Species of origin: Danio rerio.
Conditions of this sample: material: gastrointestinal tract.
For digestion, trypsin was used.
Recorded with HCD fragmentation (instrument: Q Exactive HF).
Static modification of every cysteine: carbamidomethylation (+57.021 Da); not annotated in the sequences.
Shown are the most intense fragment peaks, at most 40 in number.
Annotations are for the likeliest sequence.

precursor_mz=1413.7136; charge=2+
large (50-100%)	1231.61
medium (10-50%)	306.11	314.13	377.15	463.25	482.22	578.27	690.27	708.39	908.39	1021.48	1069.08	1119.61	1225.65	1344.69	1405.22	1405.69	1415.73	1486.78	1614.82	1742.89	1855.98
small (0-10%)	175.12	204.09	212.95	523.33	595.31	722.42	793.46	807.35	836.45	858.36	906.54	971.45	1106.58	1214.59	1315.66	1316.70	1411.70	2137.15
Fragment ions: 175.12 is y1, 463.25 is y3, 578.27 is y4, 807.35 is y6, 908.39 is y7, 1021.48 is y8, 1231.61 is y10, 1344.69 is y11, 1415.73 is y12, 1486.78 is y13, 1614.82 is y14, 1742.89 is y15, 1855.98 is y16, 2137.15 is y19, 1069.08 is y19(2+), 1119.61 is y20(2+), 1225.65 is y22(2+), 306.11 is b2, 377.15 is b3, 690.27 is b6, 858.36 is b8, 971.45 is b9, 1411.70 is b13, 1214.59 is y10-NH3, 1405.22 is precursor-NH3(2+), 314.13 is internal-PDT, 482.22 is internal-PDTPA, 523.33 is internal-PALLQ, 595.31 is internal-PDTPAL
Peptide candidates:
1) [Formyl]-YNAPDTPALLQQAALPLLTNDDCKR | 0.90
Elemental formula: C122H196N34O41S; Precursor mass error: +3.8 ppm; Cleavages seen: 18 of 24; Taxon: Danio rerio; Order taken from the database: Y1-N2, P4-D5, P7-A8, P16-L17, N20-D21, C23-K24